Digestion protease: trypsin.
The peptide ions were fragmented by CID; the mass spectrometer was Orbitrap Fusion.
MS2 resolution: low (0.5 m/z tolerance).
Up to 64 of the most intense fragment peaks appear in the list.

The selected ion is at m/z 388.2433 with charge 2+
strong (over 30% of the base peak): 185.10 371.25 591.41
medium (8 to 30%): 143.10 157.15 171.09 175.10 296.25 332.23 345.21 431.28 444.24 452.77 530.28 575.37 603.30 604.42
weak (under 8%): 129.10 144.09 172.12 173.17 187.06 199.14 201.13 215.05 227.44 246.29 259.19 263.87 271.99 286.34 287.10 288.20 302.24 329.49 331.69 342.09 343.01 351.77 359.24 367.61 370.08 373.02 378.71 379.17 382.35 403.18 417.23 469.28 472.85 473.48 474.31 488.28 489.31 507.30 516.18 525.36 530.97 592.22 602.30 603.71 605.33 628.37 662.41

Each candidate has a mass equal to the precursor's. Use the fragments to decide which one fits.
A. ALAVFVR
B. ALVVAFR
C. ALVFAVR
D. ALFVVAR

Candidate D, ALFVVAR. Count of matched b and y ions: 4 for A, 5 for B, 7 for C and 10 for D.

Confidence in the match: very likely
Ion assignments: 591.41 y5, 185.10 b2, 157.15 a2, 345.21 y3, 444.24 y4, 332.23 b3, 296.25 y5++, 431.28 b4, 530.28 b5, 175.10 y1, 592.22 y5 iso1